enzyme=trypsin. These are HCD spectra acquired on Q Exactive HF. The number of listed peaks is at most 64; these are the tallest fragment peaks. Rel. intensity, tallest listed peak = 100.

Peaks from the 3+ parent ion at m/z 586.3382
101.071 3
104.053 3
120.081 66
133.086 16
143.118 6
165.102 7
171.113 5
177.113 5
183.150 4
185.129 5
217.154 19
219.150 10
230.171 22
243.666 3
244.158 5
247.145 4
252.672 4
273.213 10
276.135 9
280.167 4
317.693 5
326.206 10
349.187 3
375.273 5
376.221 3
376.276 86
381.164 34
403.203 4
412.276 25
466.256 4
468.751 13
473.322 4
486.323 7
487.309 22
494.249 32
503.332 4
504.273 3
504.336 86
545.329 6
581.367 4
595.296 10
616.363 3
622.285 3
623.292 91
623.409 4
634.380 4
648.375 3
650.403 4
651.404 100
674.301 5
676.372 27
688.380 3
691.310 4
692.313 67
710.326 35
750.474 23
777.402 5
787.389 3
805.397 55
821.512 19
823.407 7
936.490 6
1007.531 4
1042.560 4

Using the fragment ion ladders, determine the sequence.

With m/z 586.3382 and charge 3+, the precursor has a neutral mass of 1755.993 Da.

The y ions, taken from the C-terminus, build up from water plus a proton (19.018):
y1 376.276: +357.258 = K(+229.16)
y2 504.336: +128.060 = Q
y3 651.404: +147.068 = F
y4 750.474: +99.070 = V
y5 821.512: +71.038 = A
From the end of the y ladder to the whole peptide (MH+): 935.49 = a stretch that the mass alone does not identify

b series from the N-terminal end, starting value H+ (1.007):
b1 381.164: +380.157 = C(+47.98) with the terminal +229.16
b2 494.249: +113.085 = L/I
b3 623.292: +129.043 = E
b4 710.326: +87.034 = S
b5 823.407: +113.081 = L/I
b6 936.490: +113.083 = L/I
b7 1007.531: +71.041 = A

Result: [TMT6plex]-C[Trioxidation]IESLIAVFQK[TMT6plex], 1755.985 Da (calculated). Caveat: nothing in these steps tells L from I.

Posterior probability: 90%
Matched peaks: 101.071 is immonium Q | 120.081 is immonium F | 143.118 is int AV-CO | 171.113 is int AV | 185.129 is int IA | 219.150 is int VF-CO | 230.171 is intact tag | 244.158 is y2-NH3 2+ | 247.145 is int VF | 252.672 is y2 2+ | 276.135 is int FQ | 317.693 is y3-NH3 2+ | 326.206 is y3 2+ | 376.276 is y1 | 381.164 is b1 | 466.256 is a2 | 486.323 is y2-H2O | 487.309 is y2-NH3 | 494.249 is b2 | 504.336 is y2 | 595.296 is a3 | 623.292 is b3 | 634.380 is y3-NH3 | 651.404 is y3 | 692.313 is b4-H2O | 710.326 is b4 | 750.474 is y4 | 805.397 is b5-H2O | 821.512 is y5 | 823.407 is b5 | 936.490 is b6 | 1007.531 is b7